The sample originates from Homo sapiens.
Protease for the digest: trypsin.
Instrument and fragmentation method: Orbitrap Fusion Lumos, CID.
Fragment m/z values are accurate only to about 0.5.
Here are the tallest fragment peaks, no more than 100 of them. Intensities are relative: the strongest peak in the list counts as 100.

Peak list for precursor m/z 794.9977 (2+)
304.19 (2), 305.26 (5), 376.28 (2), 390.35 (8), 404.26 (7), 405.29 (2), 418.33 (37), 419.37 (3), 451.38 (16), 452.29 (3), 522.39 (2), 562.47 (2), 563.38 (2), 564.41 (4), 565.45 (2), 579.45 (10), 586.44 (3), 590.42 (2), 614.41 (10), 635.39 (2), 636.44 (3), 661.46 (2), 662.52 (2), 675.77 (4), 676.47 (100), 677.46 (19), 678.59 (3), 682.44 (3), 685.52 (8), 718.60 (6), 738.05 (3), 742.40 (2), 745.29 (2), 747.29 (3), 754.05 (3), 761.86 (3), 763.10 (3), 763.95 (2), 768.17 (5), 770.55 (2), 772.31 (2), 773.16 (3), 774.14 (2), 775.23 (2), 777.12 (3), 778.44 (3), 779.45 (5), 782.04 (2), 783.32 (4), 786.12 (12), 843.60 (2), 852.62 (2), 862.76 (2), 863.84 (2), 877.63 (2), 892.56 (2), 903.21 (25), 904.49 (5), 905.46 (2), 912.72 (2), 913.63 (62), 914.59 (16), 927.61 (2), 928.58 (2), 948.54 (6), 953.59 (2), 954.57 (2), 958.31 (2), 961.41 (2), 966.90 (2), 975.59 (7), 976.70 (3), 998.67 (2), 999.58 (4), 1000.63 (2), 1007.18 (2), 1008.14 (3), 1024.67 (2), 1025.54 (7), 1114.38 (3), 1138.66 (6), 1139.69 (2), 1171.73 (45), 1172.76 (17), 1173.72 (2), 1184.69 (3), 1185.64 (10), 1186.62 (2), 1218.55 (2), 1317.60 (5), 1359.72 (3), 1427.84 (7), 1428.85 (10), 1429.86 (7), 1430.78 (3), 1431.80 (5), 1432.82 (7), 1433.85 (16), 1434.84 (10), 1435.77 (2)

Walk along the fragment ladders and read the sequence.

The precursor ion (m/z 794.9977, charge 2+) has a neutral mass of 1587.981 Da.

Take water plus a proton (19.018) as the start and read the y series from the C-terminus:
y1 451.38: +432.36 = K(+304.21)
y2 522.39: +71.01 = A
y3 579.45: +57.06 = G
y4 676.47: +97.02 = P
y6 904.49: +228.02 = maybe D + L/I, or E + V, or M + P, or N + N; order not shown
y7 975.59: +71.10 = A
y9 1171.73: +196.14 = maybe P + V; order not shown
Mass difference, last y ion to MH+: 417.26 = L/I with the terminal +304.21

b ions: N-terminus first, starting mass one proton (1.007):
b1 418.33: +417.32 = L/I with the terminal +304.21
b3 614.41: +196.08 = maybe P + V; order not shown
b4 685.52: +71.11 = A
b6 913.63: +228.11 = maybe D + L/I, or E + V, or M + P, or N + N; order not shown
b? 1138.66: +225.03 = maybe P + Q; order not shown
Whole peptide (MH+, less water) minus the last b ion: 432.32 = K(+304.21)

These steps get as far as [TMTpro]-L[196.08]A[228.11]PGAK[TMTpro], leaving the gaps open. Any L could be I.

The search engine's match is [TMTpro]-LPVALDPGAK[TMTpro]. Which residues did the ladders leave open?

196.08 Da is PV, whose residues add up to 196.121.
228.11 Da is LD, whose residues add up to 228.111.
Total: 1587.985 Da calculated, 1587.981 Da from the precursor.

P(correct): 0.99
Peak annotations: y1+ = 451.38, y2+ = 522.39, y3+ = 579.45, y4+ = 676.47, y6+ = 904.49, y7+ = 975.59, y9+ = 1171.73, b1+ = 418.33, b3+ = 614.41, b4+ = 685.52, b6+ = 913.63, b9+ = 1138.66, y3-NH3+ = 562.47, a1+ = 390.35, parent-H2O++ = 786.12, b1+ M+1 = 419.37, y1+ M+1 = 452.29, y4+ M+1 = 677.46, y6+ M+1 = 905.46, b6+ M+1 = 914.59, y7+ M+1 = 976.70, b9+ M+1 = 1139.69, y9+ M+1 = 1172.76